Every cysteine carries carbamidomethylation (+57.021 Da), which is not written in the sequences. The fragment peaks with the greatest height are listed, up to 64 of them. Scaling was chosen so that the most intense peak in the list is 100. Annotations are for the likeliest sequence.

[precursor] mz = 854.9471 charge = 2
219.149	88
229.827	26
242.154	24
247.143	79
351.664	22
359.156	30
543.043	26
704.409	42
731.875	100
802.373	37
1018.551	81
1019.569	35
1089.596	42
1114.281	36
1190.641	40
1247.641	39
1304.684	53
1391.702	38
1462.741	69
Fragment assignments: y9 1018.551 | y10 1089.596 | y11 1190.641 | y12 1247.641 | y13 1304.684 | y14 1391.702 | y15 1462.741 | y15^2 731.875 | b2 247.143 | a2 219.149
Best candidate: FVASGGTASLDSAIERK
Estimated confidence: 0.90
Formula: C73H121N21O26
Precursor error: +0.3 ppm
Backbone bonds with an ion: 7 of 16
From protein: Ferredoxin oxidoreductase (ENJ61_06590, A0A7C5QA50)
Taxon: Aquifex aeolicus
Precursor neutral mass: 1707.880 Da
Order not shown by the fragments: F1-V2, S9-K17

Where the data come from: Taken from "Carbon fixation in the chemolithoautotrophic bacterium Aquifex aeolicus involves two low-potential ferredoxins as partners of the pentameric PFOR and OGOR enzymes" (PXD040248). Biological source: Aquifex aeolicus. Recorded for this sample: strain: VF5; material: cells; medium: SME mineral medium with H2/CO2 and thiosulfate; time: late exponential phase; extract: soluble fraction. Digestion enzyme: trypsin. The instrument was Q Exactive, and the fragmentation method was HCD.